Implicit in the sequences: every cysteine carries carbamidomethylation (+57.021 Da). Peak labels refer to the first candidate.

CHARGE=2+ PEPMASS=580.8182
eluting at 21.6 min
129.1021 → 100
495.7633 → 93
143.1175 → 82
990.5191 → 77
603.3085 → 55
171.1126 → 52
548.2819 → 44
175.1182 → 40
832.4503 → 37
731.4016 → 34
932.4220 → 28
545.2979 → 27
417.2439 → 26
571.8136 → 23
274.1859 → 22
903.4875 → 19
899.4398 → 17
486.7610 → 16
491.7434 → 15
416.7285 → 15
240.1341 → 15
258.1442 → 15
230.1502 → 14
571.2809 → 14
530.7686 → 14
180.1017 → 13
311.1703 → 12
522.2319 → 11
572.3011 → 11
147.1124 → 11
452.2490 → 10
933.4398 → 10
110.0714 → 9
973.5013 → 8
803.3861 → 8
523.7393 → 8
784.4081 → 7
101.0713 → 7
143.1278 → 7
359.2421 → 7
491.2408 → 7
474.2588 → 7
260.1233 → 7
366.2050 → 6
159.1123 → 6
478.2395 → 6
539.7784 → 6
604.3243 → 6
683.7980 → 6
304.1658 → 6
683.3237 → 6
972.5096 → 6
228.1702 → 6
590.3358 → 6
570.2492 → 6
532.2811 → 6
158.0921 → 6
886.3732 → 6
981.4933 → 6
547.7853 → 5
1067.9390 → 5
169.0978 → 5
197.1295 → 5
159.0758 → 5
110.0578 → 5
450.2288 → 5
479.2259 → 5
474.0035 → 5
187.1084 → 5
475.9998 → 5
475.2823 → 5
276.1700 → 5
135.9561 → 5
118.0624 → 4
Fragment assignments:
143.1175,a2
158.0921,y1-NH3
159.0758,int(SA)
159.1123,int(VS-CO)
169.0978,int(VS-H2O)
171.1126,b2
175.1182,y1
187.1084,int(VS)
230.1502,a3
240.1341,b3-H2O
258.1442,b3
260.1233,int(SAT)
311.1703,b4-H2O
366.2050,y6++
416.7285,y7++
417.2439,y3
452.2490,y8++
486.7610,y9-H2O++
495.7633,y9++
545.2979,y10++
571.8136,precursor-H2O++
572.3011,precursor-NH3++
603.3085,y5
731.4016,y6
832.4503,y7
903.4875,y8
972.5096,y9-H2O
973.5013,y9-NH3
990.5191,y9
Match: AVSATKADIER [99%]
PTMs: none | Chemical formula: C48H85N15O18 | Error: +1.8 ppm | Share of listed intensity explained: 59% | Protein match: Uncharacterized protein (AXG93_2294s1090, A0A176WFB3) | Position in protein: 135-145 | Organism: Marchantia polymorpha | Observed mass: 1159.622 Da | Order not fixed by the main ion series: A7-D8, I9-E10

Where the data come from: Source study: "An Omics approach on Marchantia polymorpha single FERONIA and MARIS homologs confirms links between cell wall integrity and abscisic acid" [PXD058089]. organism=Marchantia polymorpha. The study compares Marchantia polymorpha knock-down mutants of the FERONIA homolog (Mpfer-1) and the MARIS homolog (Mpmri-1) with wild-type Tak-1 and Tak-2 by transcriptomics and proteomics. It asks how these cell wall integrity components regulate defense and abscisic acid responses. Conditions of this sample: run type: fraction series; material: thallus with rhizoids; pooled conditions: Tak-1, Tak-2, Mpfer-1, Mpmri-1; extract: strong cation exchange fractionation; fraction: SCX fraction 7. Enzyme used for proteolysis: trypsin. Instrument: Q Exactive Plus; fragmentation: HCD.